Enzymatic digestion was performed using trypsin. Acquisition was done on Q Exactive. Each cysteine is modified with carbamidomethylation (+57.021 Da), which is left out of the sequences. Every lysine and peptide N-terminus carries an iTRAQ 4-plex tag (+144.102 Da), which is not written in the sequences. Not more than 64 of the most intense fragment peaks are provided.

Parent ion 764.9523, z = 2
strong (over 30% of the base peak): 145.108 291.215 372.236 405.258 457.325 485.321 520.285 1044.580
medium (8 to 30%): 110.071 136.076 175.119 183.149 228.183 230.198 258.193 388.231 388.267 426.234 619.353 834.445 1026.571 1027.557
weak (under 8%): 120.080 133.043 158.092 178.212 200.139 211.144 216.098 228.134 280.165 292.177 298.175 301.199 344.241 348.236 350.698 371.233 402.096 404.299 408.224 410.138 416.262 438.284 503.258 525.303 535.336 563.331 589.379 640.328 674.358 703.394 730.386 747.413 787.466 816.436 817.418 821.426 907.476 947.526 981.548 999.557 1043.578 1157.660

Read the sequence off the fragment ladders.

At charge 2+, a precursor m/z of 764.9523 gives a neutral mass of 1527.890 Da.

Take water plus a proton (19.018) as the start and read the y series from the C-terminus:
y1 291.215: +272.197 = K(+144.10)
y2 405.258: +114.043 = N
y3 520.285: +115.027 = perhaps D
y4 619.353: +99.068 = V
y5 747.413: +128.060 = Q
y6 834.445: +87.032 = S
y7 947.526: +113.081 = L/I
y8 1044.580: +97.054 = P
y9 1157.660: +113.080 = L/I
Final y -> MH+: 371.24 = a gap that could be A + R, or L/I + N, or Q + V, after taking off the terminal +144.10

b series, N-terminal end first, starting from the mass of a proton (1.007):
b1 258.193: +257.186 = L/I with the terminal +144.10
b2 372.236: +114.043 = N
b3 485.321: +113.085 = L/I

From these steps alone: LNLPLSQV(115.027 Da)NK. Each L may be isoleucine.

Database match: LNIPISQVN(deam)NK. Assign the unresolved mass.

115.027 Da is N(deam), whose residues add up to 115.027.
Whole peptide: calculated 1527.886 Da, measured 1527.890.

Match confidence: almost certain, 99%
Ion assignments: intact tag 145.108, internal-IP-CO 183.149, internal-NI-CO 200.139, internal-IP 211.144, internal-SQ 216.098, internal-NI 228.134, a1 230.198, b1 258.193, internal-PIS-H2O 280.165, y1 291.215, internal-PIS 298.175, a2 344.241, b2 372.236, y2-NH3 388.231, y2 405.258, internal-PISQ 426.234, a3 457.325, b3 485.321, y3-NH3 503.258, y3 520.285, internal-PISQV 525.303, y4 619.353, internal-PISQVN(deam) 640.328, y5-NH3 730.386, y5 747.413, y6-H2O 816.436, y6-NH3 817.418, y6 834.445, y7 947.526, y8-H2O 1026.571, y8-NH3 1027.557, y8 1044.580, y9 1157.660